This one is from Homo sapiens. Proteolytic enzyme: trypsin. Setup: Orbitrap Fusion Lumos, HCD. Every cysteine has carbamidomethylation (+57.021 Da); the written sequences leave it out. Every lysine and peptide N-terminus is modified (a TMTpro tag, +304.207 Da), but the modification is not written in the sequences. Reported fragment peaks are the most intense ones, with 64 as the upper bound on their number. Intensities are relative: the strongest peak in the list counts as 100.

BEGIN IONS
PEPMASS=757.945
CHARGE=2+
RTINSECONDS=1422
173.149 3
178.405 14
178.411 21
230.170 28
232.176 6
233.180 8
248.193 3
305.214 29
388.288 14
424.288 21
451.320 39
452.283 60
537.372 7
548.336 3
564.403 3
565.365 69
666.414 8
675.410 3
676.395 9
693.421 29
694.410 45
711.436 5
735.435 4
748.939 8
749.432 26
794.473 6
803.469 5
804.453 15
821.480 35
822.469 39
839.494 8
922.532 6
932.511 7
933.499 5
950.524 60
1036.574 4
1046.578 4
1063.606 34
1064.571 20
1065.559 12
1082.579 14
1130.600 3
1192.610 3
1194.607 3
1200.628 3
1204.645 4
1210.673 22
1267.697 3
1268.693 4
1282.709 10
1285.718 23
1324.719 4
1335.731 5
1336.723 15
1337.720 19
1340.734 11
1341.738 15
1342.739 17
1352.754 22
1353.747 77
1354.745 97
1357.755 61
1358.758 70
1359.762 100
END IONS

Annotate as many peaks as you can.
y1 +K 451.320
y3 +QN 693.421
y4 +Q 821.480
y6 +LE 1063.606
b1 +F 452.283
b2 +L 565.365
b3 +E 694.410
b4 +Q 822.469
b5 +Q 950.524
b6 +N 1064.571
y2-NH3 548.336
y3-H2O 675.410
y4-H2O 803.469
b3-H2O 676.395
b4-H2O 804.453
b5-H2O 932.511
b5-NH3 933.499
a1 424.288
a2 537.372
a3 666.414
a4 794.473
a5 922.532
a6 1036.574
precursor-H2O^2 748.939
precursor-NH3^2 749.432
whole tag 305.214

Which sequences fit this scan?
FLEQQNK
Chance of being right: 99%

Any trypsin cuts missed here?
No missed sites.